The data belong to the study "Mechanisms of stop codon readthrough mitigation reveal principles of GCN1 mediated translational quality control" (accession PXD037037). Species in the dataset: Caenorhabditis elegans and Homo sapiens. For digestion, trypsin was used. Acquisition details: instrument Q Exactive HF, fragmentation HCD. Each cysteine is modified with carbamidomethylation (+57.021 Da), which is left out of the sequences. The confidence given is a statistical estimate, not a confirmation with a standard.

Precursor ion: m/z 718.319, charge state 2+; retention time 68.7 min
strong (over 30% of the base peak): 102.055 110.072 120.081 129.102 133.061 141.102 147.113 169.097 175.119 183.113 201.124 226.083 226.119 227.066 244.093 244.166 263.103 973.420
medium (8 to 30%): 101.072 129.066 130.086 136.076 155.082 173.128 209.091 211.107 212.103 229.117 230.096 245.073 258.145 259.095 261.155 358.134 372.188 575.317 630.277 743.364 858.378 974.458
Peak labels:
175.12,y1
630.28,y5
743.36,y6
372.19,y6 2+
973.42,y8
263.10,b2
110.07,imm. H
120.08,imm. F
Peptide matches: {"FDSIDDLSAHCR": "99%"}
Modified residues: only the fixed ones | Elemental formula: C59H90N18O22S | Bond coverage: 5 of 11 | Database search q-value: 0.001 | Source protein: Putative 1-acyl-sn-glycerol-3-phosphate acyltransferase acl-1 (acl-1, Q93841) | Measured neutral mass: 1434.623 Da